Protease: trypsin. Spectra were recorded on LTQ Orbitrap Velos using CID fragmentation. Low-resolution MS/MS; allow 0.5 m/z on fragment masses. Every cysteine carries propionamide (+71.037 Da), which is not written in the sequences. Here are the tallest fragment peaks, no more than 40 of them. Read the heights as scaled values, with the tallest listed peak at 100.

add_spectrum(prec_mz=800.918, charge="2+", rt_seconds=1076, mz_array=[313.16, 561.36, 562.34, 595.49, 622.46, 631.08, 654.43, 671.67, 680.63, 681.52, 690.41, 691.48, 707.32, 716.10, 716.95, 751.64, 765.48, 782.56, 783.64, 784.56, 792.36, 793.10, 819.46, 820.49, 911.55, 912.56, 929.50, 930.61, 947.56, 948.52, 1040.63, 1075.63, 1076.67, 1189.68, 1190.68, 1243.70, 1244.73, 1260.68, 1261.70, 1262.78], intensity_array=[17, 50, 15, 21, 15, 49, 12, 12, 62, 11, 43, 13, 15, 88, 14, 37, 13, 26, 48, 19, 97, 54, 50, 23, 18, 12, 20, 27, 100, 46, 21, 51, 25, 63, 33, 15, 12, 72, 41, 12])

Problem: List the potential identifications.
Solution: VAAVANKQEEGSLER
Reliability: confident, 99%

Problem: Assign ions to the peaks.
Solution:
| m/z | ion |
|---|---|
| 947.56 | y8 |
| 792.36 | p-H2O++ |
| 716.10 | y13++ |
| 1260.68 | y11 |
| 1189.68 | y10 |
| 680.63 | y12++ |
| 1075.63 | y9 |
| 819.46 | y7 |
| 561.36 | y5 |
| 631.08 | y11++ |
| 948.52 | y8 isotope |
| 690.41 | y6 |
| 1261.70 | y11 isotope |
| 751.64 | y14++ |
| 1190.68 | y10 isotope |
| 782.56 | b8 |
| 1076.67 | y9 isotope |
| 820.49 | y7 isotope |
| 595.49 | y10++ |
| 1040.63 | b10 |
| 929.50 | y8-H2O |
| 911.55 | b9 |
| 562.34 | y5 isotope |
| 1243.70 | y11-NH3 |
| 691.48 | y6 isotope |
| 765.48 | b8-NH3 |
| 654.43 | b7 |
| 912.56 | b9 isotope |
| 1244.73 | y11-NH3 isotope |

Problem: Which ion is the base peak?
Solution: You are looking at y8 at m/z 947.56, which corresponds to the last 8 residues (QEEGSLER), charge 1+.

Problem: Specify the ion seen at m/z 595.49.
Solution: The ion at m/z 595.49 is y10++, corresponding to the last 10 residues (NKQEEGSLER), charge 2+.

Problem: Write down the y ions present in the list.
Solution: y5, y6, y7, y8, y9, y10, y11, y12, y13 and y14.